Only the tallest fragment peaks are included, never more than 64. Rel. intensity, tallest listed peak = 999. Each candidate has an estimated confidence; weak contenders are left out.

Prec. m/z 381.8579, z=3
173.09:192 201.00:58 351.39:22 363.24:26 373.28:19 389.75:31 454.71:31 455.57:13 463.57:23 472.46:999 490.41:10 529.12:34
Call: [Acetyl]-SAAEAGGVFHR, probability 30%
Precursor neutral mass: 1142.552 Da
Peaks accounted for: a2 = 173.09; b2 = 201.00; y7-H2O²⁺ = 363.24; y9²⁺ = 472.46; b6 = 529.12

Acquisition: Origin (species): Homo sapiens. The sample: strain: PC-3; material: cells; health: lung adenocarcinoma. The protein sample was treated with trypsin for digestion. Acquisition: CID on LTQ Orbitrap. Fragments were measured at unit resolution, so match them within 0.5 m/z.